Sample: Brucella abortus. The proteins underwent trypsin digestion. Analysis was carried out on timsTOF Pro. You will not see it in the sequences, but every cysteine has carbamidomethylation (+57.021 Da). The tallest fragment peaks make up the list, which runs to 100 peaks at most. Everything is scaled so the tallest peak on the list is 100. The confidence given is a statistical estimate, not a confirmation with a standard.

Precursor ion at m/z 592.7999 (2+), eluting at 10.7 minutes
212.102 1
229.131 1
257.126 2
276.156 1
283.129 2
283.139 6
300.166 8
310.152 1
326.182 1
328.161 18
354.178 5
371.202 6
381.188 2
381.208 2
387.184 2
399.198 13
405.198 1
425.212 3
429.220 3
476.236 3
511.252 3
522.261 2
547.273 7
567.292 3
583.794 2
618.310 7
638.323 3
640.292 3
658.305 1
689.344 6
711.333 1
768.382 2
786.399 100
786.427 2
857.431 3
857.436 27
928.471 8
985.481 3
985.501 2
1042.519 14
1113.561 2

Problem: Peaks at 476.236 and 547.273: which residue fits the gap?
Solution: With a residue mass of 71.037, alanine (A) matches the gap of 71.037.

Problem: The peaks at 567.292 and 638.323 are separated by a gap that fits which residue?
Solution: The interval measures 71.031 and matches alanine (A), residue mass 71.037.

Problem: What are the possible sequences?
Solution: AAGGAAPAAAAEEK, probability 99%

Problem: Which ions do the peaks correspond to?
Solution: y_2 276.156, y_3 405.198, y_4 476.236, y_5 547.273, y_6 618.310, y_7 689.344, y_8 786.399, y_9 857.436, y_9++ 429.220, y_10 928.471, y_11 985.501, y_12 1042.519, y_13 1113.561, b_4 257.126, b_5 328.161, b_6 399.198, b_8 567.292, b_9 638.323, y_3-H2O 387.184, y_8-H2O 768.382, b_5-H2O 310.152, b_6-H2O 381.188, a_4 229.131, a_5 300.166, a_6 371.202, p-H2O++ 583.794, int(PAAAAE) 511.252

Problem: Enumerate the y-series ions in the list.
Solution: y2, y3, y4, y5, y6, y7, y8, y9, y10, y11, y12 and y13.

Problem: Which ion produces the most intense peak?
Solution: That peak, m/z 786.399, is y_8: the last 8 residues (PAAAAEEK), charge 1+.

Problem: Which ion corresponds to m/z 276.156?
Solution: The signal at m/z 276.156 is annotated y_2: the last 2 residues (EK), charge 1+.